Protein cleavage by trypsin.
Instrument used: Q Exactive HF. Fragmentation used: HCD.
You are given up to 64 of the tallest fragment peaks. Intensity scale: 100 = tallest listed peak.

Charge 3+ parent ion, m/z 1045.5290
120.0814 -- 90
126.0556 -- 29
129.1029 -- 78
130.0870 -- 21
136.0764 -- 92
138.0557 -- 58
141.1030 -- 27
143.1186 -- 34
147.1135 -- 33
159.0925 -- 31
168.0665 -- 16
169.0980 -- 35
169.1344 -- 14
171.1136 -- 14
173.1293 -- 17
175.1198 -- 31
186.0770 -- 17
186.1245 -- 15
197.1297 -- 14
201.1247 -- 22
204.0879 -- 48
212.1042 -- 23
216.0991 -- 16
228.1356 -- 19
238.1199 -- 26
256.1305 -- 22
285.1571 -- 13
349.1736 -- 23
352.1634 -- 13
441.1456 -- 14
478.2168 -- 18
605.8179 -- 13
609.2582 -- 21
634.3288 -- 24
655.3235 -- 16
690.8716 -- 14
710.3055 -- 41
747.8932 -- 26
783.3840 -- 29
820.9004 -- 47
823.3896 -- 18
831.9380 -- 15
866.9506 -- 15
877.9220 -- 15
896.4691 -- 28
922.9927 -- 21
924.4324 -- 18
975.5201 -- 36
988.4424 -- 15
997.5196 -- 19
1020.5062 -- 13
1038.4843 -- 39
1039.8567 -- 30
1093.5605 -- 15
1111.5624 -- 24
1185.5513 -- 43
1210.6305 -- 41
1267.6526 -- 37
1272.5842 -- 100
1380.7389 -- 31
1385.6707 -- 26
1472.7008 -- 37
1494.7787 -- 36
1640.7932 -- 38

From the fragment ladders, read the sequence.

Precursor m/z 1045.5290, charge 3+, neutral mass 3133.565 Da.

Starting from water plus a proton (19.018), the y series reads from the C-terminus:
y1 147.1135: +128.0957 = K
y3 349.1736: +202.0601 = possibly A + M, or D + S (order not shown)
y4 478.2168: +129.0432 = E
y5 609.2582: +131.0414 = M
y6 710.3055: +101.0473 = T
y7 823.3896: +113.0841 = L/I
y8 924.4324: +101.0428 = T
y9 1038.4843: +114.0519 = N
y10 1185.5513: +147.0670 = F
y11 1272.5842: +87.0329 = S
y12 1385.6707: +113.0865 = L/I
y13 1472.7008: +87.0301 = S
y15 1640.7932: +168.0924 = possibly A + P (order not shown)
From the final y ion to the full peptide (MH+): 1493.78 = unidentified residues

Start at 1.007 (a proton) and follow the b series from the N-terminus:
b? 655.3235: +654.3162 = unidentified residues
b? 783.3840: +128.0605 = Q
b? 896.4691: +113.0851 = L/I
b? 997.5196: +101.0505 = T
b? 1111.5624: +114.0428 = N
b? 1210.6305: +99.0681 = V
b? 1267.6526: +57.0221 = G
b? 1380.7389: +113.0863 = L/I
b? 1494.7787: +114.0398 = N

Combined: [654.3162]QLTNVGLN[168.0924]SLSFNTLTME[202.0601]K. These steps give only the mass of each gap. Read L as L or I.

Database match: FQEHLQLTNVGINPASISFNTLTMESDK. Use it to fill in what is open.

- FQEHL: calculated 654.313, observed 654.3162
- PA: calculated 168.090, observed 168.0924
- SD: calculated 202.059, observed 202.0601
Peptide mass: 3133.539 Da (calculated).

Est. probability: 0.99
Ions assigned:
1272.58,y_11
120.08,immonium F
129.10,y_1-18
820.90,y_15^2
1185.55,y_10
1210.63,b_10
710.31,y_6
1038.48,y_9
1640.79,y_15
1267.65,b_11
1472.70,y_13
975.52,b_18^2
1494.78,b_13
169.10,PA internal
143.12,GI-28 internal
147.11,y_1
1380.74,b_12
1039.86,prec-17^3
783.38,b_6
896.47,b_7
141.10,PA-28 internal
747.89,b_13^2
238.12,PAS-18 internal
1385.67,y_12
634.33,b_11^2
1111.56,b_9
212.10,NP internal
349.17,y_3
256.13,PAS internal
201.12,SI internal
609.26,y_5
922.99,b_17-18^2
130.09,y_1-17
228.14,IN internal
997.52,b_8
924.43,y_8
478.22,y_4
823.39,y_7
173.13,SI-28 internal
655.32,b_5
216.10,TN internal
877.92,y_16^2
831.94,b_15^2
171.11,GI internal
690.87,b_12^2
285.16,GIN internal
605.82,b_10^2